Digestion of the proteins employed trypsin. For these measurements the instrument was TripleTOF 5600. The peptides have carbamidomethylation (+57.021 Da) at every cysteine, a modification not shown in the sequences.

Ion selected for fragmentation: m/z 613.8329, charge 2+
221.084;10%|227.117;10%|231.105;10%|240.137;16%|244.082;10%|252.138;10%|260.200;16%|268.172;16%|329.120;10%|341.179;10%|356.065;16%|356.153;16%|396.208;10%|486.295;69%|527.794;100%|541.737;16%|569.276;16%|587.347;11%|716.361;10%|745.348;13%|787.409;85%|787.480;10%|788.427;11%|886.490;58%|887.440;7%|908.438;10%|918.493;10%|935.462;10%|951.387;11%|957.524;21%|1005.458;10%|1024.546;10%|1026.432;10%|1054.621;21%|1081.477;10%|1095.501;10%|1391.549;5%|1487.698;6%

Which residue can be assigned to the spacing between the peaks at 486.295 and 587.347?
The observed gap, 101.052, agrees with the residue mass of threonine (T), 101.048.

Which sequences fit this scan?
TAPAVAETPEIK
Reliability: 99%
Also possible: nothing close

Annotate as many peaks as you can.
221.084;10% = ?|227.117;10% = ?|231.105;10% = ?|240.137;16% = ?|244.082;10% = ?|252.138;10% = b3-H2O|260.200;16% = y2|268.172;16% = ?|329.120;10% = ?|341.179;10% = b4|356.065;16% = ?|356.153;16% = ?|396.208;10% = ?|486.295;69% = y4|527.794;100% = y10 2+|541.737;16% = ?|569.276;16% = ?|587.347;11% = y5|716.361;10% = ?|745.348;13% = ?|787.409;85% = y7|787.480;10% = ?|788.427;11% = ?|886.490;58% = y8|887.440;7% = ?|908.438;10% = ?|918.493;10% = ?|935.462;10% = ?|951.387;11% = ?|957.524;21% = y9|1005.458;10% = ?|1024.546;10% = ?|1026.432;10% = ?|1054.621;21% = ?|1081.477;10% = ?|1095.501;10% = ?|1391.549;5% = ?|1487.698;6% = ?

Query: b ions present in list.
b4.